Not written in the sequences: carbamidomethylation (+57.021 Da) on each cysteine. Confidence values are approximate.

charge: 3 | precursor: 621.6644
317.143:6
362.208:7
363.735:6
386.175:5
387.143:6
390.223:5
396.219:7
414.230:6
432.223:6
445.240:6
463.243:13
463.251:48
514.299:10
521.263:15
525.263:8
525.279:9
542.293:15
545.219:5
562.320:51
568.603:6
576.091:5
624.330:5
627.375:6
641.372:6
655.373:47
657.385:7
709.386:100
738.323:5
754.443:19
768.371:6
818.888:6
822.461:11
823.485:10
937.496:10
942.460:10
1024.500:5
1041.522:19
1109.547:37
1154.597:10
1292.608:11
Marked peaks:
362.208: y(3)+
463.251: y(4)+
562.320: y(5)+
709.386: y(6)+
822.461: y(7)+
937.496: y(8)+
1109.547: y(10)+
414.230: b(4)+
542.293: b(5)+
655.373: b(6)+
754.443: b(7)+
1041.522: b(10)+
521.263: b(10)++
1154.597: b(11)+
445.240: y(4)-H2O+
396.219: b(4)-H2O+
525.263: b(5)-NH3+
1024.500: b(10)-NH3+
514.299: a(5)+
317.143: internal TNT
Ranked matches:
#1 GDKIQLVGDDLFVTNTK (firm)
Modifications: none | Molecular formula: C82H135N21O28 | Theoretical neutral mass: 1861.9785 Da | Mass error: -3.8 ppm | Share of listed intensity explained: 76% | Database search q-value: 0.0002 | Source protein: Enolase (eno, P0A6Q1) | Protein positions: 309-325 | Protein's organism: Escherichia coli | Termini: one end was not made by the enzyme | Order taken from the database: G1-I4, G8-D9, N15-K17

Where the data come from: The study's record names Saccharomyces cerevisiae and Escherichia coli str. K-12 substr. W3110. Recorded for this sample: extract: newly synthesised protein eluate (amino acid-blocked streptavidin beads). Protease: trypsin. Spectra were acquired on Bruker Daltonics timsTOF series.